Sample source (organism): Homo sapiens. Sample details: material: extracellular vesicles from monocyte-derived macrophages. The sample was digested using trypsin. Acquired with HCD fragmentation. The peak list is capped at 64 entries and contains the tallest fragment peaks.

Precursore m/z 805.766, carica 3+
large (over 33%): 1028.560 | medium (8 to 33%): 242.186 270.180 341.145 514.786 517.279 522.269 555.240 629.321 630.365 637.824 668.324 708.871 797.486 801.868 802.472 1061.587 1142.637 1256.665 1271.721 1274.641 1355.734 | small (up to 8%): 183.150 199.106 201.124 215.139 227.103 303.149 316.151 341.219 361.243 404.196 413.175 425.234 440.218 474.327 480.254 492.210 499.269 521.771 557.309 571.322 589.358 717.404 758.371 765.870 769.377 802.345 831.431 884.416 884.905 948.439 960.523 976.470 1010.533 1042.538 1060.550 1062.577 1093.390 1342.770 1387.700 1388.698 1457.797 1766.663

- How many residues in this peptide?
  A total of 21 residues.

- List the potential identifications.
  * [Carbamyl]-MKTILSNQTVDIPENVDITLK - secure

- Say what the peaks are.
  361.243 -> y3, 474.327 -> y4, 589.358 -> y5, 802.472 -> y7, 1028.560 -> y9, 514.786 -> y9^2, 571.322 -> y10^2, 1256.665 -> y11, 1355.734 -> y12, 303.149 -> b2, 404.196 -> b3, 517.279 -> b4, 630.365 -> b5, 717.404 -> b6, 831.431 -> b7, 480.254 -> b8^2, 1060.550 -> b9, 1274.641 -> b11, 637.824 -> b11^2, 1387.700 -> b12, 242.186 -> y2-H2O, 1010.533 -> y9-H2O, 499.269 -> b4-H2O, 1042.538 -> b9-H2O, 521.771 -> b9-H2O^2, 522.269 -> b9-NH3^2, 629.321 -> b11-NH3^2, 199.106 -> int. PE-CO, 201.124 -> int. LS, 215.139 -> int. TI, 227.103 -> int. PE, 316.151 -> int. TVD, 341.145 -> int. PEN, 555.240 -> int. PENVD, 668.324 -> int. PENVDI, 1388.698 -> b12 M+1

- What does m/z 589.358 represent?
  At m/z 589.358 the ion is y5, which denotes the last 5 residues (DITLK), charge 1+.